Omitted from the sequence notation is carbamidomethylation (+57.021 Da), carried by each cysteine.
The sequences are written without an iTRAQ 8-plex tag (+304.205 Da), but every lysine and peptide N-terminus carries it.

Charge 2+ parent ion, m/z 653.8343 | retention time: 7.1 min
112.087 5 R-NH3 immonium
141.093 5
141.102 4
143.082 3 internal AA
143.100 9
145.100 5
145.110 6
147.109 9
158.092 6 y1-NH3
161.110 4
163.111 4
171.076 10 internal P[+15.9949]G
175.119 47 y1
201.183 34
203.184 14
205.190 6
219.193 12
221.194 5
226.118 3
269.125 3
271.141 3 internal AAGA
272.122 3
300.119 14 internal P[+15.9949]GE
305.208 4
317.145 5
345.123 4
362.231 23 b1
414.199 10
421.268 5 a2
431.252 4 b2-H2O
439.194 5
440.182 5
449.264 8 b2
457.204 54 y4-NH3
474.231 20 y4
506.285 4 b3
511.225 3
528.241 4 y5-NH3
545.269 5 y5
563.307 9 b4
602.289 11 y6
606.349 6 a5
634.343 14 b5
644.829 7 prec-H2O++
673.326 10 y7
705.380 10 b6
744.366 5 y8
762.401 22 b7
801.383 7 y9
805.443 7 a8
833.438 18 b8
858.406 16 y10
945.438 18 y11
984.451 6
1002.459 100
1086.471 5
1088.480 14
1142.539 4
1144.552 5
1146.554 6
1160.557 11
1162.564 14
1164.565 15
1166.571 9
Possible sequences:
1. GSGGAAGAP[+15.9949]GER 0.70
Neutral mass: 1305.654 Da

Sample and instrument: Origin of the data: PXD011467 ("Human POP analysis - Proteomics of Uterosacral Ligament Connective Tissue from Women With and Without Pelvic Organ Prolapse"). Biological source: Homo sapiens. Experimental condition: material: uterosacral ligament connective tissue. Proteins were proteolysed with trypsin. Acquired on Q Exactive.